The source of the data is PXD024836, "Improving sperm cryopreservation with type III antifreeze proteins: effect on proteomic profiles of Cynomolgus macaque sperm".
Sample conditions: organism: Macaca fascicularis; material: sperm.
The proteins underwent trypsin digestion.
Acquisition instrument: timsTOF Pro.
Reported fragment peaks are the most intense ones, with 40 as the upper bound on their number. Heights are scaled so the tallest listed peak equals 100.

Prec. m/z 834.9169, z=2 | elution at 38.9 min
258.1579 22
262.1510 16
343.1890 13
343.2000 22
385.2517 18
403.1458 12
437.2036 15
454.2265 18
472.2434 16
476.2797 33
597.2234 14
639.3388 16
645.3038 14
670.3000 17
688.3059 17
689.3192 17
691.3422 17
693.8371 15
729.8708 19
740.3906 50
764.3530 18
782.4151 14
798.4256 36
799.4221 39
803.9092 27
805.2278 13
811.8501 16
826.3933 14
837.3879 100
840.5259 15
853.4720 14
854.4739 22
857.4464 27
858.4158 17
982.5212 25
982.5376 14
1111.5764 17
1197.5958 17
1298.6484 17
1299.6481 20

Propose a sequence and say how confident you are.
AEGITSEQITYTLSR
Certainty: secure, 99%

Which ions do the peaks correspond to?
y2 at 262.1510, b5-H2O at 454.2265, b5 at 472.2434, y4 at 476.2797, y5 at 639.3388, b7-H2O at 670.3000, b7 at 688.3059, y6 at 740.3906, y14++ at 799.4221, p-NH3++ at 826.3933, y7 at 853.4720, y10 at 1197.5958, y11 at 1298.6484, y11 M+1 at 1299.6481

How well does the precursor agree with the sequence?
Compared with the calculated m/z (834.9256), the error amounts to -10.4 ppm.

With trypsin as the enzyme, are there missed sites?
No missed sites.

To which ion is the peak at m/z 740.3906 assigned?
The ion y6 gives the peak at m/z 740.3906; it corresponds to the last 6 residues (TYTLSR), charge 1+.